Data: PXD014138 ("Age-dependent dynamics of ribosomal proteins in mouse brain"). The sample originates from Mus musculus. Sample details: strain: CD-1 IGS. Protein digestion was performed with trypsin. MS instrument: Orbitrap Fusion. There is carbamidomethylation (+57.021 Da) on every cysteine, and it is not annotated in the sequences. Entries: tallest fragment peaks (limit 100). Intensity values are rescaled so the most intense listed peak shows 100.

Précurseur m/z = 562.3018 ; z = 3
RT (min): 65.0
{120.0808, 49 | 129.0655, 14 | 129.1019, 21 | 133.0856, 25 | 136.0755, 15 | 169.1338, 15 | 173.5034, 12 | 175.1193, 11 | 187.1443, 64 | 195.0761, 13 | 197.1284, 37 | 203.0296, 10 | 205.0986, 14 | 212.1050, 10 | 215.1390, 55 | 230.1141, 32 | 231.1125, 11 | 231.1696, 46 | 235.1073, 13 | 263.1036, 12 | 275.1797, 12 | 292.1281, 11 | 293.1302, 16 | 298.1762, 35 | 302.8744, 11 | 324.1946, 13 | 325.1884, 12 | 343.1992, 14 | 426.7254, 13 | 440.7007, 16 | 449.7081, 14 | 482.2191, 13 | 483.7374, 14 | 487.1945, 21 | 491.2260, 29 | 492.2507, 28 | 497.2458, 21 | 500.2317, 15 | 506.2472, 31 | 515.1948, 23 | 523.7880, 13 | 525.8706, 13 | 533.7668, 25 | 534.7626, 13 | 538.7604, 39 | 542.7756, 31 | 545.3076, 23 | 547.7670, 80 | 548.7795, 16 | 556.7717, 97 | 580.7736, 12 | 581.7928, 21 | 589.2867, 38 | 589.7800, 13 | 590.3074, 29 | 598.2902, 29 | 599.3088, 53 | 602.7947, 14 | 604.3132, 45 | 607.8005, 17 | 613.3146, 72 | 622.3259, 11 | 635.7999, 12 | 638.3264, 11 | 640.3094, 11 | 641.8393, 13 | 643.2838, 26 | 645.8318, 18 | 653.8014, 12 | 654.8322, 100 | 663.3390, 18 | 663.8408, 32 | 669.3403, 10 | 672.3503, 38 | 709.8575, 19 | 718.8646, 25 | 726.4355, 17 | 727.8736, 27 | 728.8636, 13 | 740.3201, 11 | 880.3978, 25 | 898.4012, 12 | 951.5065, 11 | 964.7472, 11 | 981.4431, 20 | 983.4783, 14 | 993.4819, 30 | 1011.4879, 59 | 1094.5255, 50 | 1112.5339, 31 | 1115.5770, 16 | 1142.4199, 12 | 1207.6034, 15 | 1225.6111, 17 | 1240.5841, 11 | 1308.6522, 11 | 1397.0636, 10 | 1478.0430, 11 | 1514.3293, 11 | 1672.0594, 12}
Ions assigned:
mz,ion
120.0808,immonium F
187.1443,TI-CO internal
197.1284,TI-H2O internal
212.1050,TQ-H2O internal
215.1390,TI internal
230.1141,TQ internal
231.1696,y_2
235.1073,a_2
263.1036,b_2
325.1884,LTQ-H2O internal
343.1992,LTQ internal
440.7007,b_8-H2O(2+)
449.7081,b_8(2+)
487.1945,a_4
497.2458,b_9-H2O(2+)
506.2472,b_9(2+)
515.1948,b_4
547.7670,b_10-H2O(2+)
556.7717,b_10(2+)
604.3132,b_11-H2O(2+)
613.3146,b_11(2+)
643.2838,b_5
654.8322,b_12-H2O(2+)
663.8408,b_12(2+)
718.8646,b_13-H2O(2+)
727.8736,b_13(2+)
880.3978,b_8-H2O
898.4012,b_8
993.4819,b_9-H2O
1011.4879,b_9
1094.5255,b_10-H2O
1112.5339,b_10
1207.6034,b_11-H2O
1225.6111,b_11
1308.6522,b_12-H2O
Peptide call: FDDHKGPTITLTQIV (99%)
PTMs: none; Elemental formula: C76H121N19O24; Precursor mass error: +0.2 ppm; Intensity explained: 52%; Protein match: V-type proton ATPase subunit S1 (Atp6ap1, Q9R1Q9); Organism: Mus musculus; Measured neutral mass: 1683.884 Da; Residues the ladder does not order: F1-D2, D3-H4, G6-T8, I14-V15